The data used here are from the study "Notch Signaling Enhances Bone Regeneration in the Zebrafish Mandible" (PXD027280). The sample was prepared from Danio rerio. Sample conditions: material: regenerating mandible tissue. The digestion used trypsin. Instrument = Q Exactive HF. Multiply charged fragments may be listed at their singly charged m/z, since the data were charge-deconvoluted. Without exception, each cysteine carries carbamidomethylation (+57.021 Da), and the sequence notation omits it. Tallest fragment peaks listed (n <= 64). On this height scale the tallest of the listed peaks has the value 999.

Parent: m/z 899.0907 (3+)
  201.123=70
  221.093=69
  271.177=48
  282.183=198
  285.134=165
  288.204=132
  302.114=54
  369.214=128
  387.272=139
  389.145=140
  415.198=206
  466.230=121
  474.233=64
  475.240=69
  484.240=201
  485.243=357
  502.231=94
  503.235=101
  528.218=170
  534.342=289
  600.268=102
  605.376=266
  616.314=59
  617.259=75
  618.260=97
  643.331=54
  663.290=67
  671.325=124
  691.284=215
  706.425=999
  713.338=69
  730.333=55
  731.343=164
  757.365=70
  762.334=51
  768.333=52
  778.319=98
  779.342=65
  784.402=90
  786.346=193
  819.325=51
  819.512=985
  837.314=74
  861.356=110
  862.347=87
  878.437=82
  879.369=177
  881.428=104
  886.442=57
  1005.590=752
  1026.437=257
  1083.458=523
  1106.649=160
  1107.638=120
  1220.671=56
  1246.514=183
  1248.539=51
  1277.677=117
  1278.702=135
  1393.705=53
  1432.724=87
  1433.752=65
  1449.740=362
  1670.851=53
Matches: {"HFDGAYSTFGYGDGNTWLTAFVLR": "99%"}
Calculated monoisotopic mass: 2694.2503 Da | Mass error: -0.0 ppm | Intensity explained: 62% | Bonds covered: 18 of 23
Ion assignments:
  201.123=70 <n/a>
  221.093=69 <int(GY)>
  271.177=48 <y2-NH3>
  282.183=198 <n/a>
  285.134=165 <b2>
  288.204=132 <y2>
  302.114=54 <n/a>
  369.214=128 <n/a>
  387.272=139 <y3>
  389.145=140 <n/a>
  415.198=206 <n/a>
  466.230=121 <n/a>
  474.233=64 <n/a>
  475.240=69 <n/a>
  484.240=201 <n/a>
  485.243=357 <n/a>
  502.231=94 <n/a>
  503.235=101 <n/a>
  528.218=170 <b5>
  534.342=289 <y4>
  600.268=102 <n/a>
  605.376=266 <y5>
  616.314=59 <n/a>
  617.259=75 <n/a>
  618.260=97 <n/a>
  643.331=54 <n/a>
  663.290=67 <a6>
  671.325=124 <n/a>
  691.284=215 <b6>
  706.425=999 <y6>
  713.338=69 <n/a>
  730.333=55 <n/a>
  731.343=164 <n/a>
  757.365=70 <n/a>
  762.334=51 <n/a>
  768.333=52 <n/a>
  778.319=98 <b7>
  779.342=65 <n/a>
  784.402=90 <n/a>
  786.346=193 <n/a>
  819.325=51 <n/a>
  819.512=985 <y7>
  837.314=74 <b16-NH3++>
  861.356=110 <b8-H2O>
  862.347=87 <n/a>
  878.437=82 <n/a>
  879.369=177 <b8>
  881.428=104 <n/a>
  886.442=57 <n/a>
  1005.590=752 <y8>
  1026.437=257 <b9>
  1083.458=523 <b10>
  1106.649=160 <y9>
  1107.638=120 <n/a>
  1220.671=56 <y10>
  1246.514=183 <b11>
  1248.539=51 <n/a>
  1277.677=117 <y11>
  1278.702=135 <n/a>
  1393.705=53 <n/a>
  1432.724=87 <y13-NH3>
  1433.752=65 <n/a>
  1449.740=362 <y13>
  1670.851=53 <n/a>